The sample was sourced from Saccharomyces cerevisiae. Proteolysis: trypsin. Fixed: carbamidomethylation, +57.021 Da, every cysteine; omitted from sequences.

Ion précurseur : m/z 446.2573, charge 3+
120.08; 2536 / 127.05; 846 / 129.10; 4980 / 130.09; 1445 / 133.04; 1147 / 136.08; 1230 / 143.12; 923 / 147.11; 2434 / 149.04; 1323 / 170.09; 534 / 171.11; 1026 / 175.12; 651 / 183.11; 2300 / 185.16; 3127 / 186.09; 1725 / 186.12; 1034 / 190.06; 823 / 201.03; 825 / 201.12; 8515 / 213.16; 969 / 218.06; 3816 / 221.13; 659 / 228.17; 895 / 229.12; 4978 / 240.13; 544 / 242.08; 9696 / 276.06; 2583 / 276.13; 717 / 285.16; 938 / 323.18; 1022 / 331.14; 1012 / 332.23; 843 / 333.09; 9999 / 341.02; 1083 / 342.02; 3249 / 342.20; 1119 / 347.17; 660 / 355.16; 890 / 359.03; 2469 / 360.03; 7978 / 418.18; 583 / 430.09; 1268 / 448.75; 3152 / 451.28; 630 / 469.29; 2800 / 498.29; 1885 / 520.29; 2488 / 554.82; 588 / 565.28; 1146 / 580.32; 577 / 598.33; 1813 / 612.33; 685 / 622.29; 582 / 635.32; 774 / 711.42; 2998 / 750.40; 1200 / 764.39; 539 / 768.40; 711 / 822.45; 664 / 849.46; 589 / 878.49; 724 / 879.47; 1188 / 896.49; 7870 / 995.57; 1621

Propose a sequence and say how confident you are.
LDLVGQLEHGKK (0.99)

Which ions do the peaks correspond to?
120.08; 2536 ? / 127.05; 846 ? / 129.10; 4980 y1-H2O / 130.09; 1445 y1-NH3 / 133.04; 1147 ? / 136.08; 1230 ? / 143.12; 923 ? / 147.11; 2434 y1 / 149.04; 1323 ? / 170.09; 534 ? / 171.11; 1026 ? / 175.12; 651 ? / 183.11; 2300 ? / 185.16; 3127 ? / 186.09; 1725 ? / 186.12; 1034 ? / 190.06; 823 ? / 201.03; 825 ? / 201.12; 8515 a2 / 213.16; 969 ? / 218.06; 3816 ? / 221.13; 659 ? / 228.17; 895 ? / 229.12; 4978 b2 / 240.13; 544 ? / 242.08; 9696 ? / 276.06; 2583 ? / 276.13; 717 ? / 285.16; 938 internal VGQ / 323.18; 1022 internal HGK / 331.14; 1012 ? / 332.23; 843 y3 / 333.09; 9999 ? / 341.02; 1083 ? / 342.02; 3249 ? / 342.20; 1119 b3 / 347.17; 660 ? / 355.16; 890 ? / 359.03; 2469 ? / 360.03; 7978 ? / 418.18; 583 ? / 430.09; 1268 ? / 448.75; 3152 y8 2+ / 451.28; 630 y4-H2O / 469.29; 2800 y4 / 498.29; 1885 b5 / 520.29; 2488 ? / 554.82; 588 y10 2+ / 565.28; 1146 ? / 580.32; 577 y5-H2O / 598.33; 1813 y5 / 612.33; 685 ? / 622.29; 582 ? / 635.32; 774 ? / 711.42; 2998 y6 / 750.40; 1200 ? / 764.39; 539 ? / 768.40; 711 ? / 822.45; 664 y7-NH3 / 849.46; 589 ? / 878.49; 724 y8-H2O / 879.47; 1188 y8-NH3 / 896.49; 7870 y8 / 995.57; 1621 y9

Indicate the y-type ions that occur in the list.
y1, y3, y4, y5, y6, y8, y9 and y10.

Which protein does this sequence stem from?
Enhancer of translation termination 1 (ETT1, Q08421), residues 186 to 197.

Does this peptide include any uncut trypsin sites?
1 found, after K11.

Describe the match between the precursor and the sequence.
Error -0.7 ppm vs. calculated m/z 446.2576.